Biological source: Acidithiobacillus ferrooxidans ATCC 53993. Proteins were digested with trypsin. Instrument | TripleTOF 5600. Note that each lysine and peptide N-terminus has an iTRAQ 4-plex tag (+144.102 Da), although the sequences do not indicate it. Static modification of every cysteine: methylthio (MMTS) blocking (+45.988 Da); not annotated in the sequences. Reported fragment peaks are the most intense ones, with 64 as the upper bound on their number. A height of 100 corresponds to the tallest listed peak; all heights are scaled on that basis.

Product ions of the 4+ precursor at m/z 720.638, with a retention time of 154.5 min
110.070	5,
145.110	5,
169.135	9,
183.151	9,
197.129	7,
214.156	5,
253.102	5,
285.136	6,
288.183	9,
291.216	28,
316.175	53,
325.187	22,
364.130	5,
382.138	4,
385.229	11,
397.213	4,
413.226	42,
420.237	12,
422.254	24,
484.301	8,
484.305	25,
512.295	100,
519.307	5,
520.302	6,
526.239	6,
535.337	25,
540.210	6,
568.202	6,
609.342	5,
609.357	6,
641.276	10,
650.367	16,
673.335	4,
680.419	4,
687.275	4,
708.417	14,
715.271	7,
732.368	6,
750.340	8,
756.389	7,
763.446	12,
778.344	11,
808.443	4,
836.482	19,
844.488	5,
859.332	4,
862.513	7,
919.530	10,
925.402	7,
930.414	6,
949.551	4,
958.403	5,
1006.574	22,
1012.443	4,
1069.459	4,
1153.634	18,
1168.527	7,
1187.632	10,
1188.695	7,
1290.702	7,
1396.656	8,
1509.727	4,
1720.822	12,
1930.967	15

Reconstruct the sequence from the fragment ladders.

The precursor at m/z 720.638 with charge 4+ has a neutral mass of 2878.523 Da.

y series, C-terminal residue first, counted from water plus a proton (19.018):
y1 291.216: +272.198 = K(+144.10)
y2 422.254: +131.038 = M
y3 535.337: +113.083 = L/I
y4 650.367: +115.030 = D
y5 763.446: +113.079 = L/I
y6 862.513: +99.067 = V
y7 919.530: +57.017 = G
y8 1006.574: +87.044 = S
y9 1153.634: +147.060 = F
y10 1290.702: +137.068 = H
y? 1720.822: +430.120 = residues not identified by this step
y? 1930.967: +210.145 = a gap that fits L/I + P (order open)
From the last y ion to the intact peptide (MH+): 948.56 = residues not identified by this step

The b ladder begins at 1.007 (a proton) and is read from the N-terminus:
b2 316.175: +315.168 = a gap that fits G + N, after taking off the terminal +144.10 (order open)
b3 413.226: +97.051 = P
b4 512.295: +99.069 = V
b5 609.342: +97.047 = P
b6 708.417: +99.075 = V
b7 836.482: +128.065 = Q
b8 949.551: +113.069 = L/I

That gives [gap 315.168]PVPVQL[gap 210.145][gap 430.120]HFSGVLDLMK; these steps do not settle the rest. Any L could be I.

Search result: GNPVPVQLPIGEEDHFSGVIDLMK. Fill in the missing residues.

315.168 = (+144.10)-GN (calculated 315.166)
210.145 = PI (calculated 210.137)
430.120 = GEED (calculated 430.134)
The whole peptide comes to 2878.514 Da, against 2878.523 measured.

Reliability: near certain
Labelled peaks: 291.216 = y1, 422.254 = y2, 535.337 = y3, 650.367 = y4, 763.446 = y5, 862.513 = y6, 919.530 = y7, 1006.574 = y8, 1153.634 = y9, 1290.702 = y10, 1720.822 = y14, 1930.967 = y16, 316.175 = b2, 413.226 = b3, 512.295 = b4, 609.342 = b5, 708.417 = b6, 836.482 = b7, 949.551 = b8, 288.183 = a2, 385.229 = a3, 484.301 = a4, 680.419 = a6, 169.135 = int(PV-CO), 197.129 = int(PV), 285.136 = int(HF), 325.187 = int(PVQ), 382.138 = int(EDH), 641.276 = int(PIGEED), 110.070 = immonium H, 145.110 = intact tag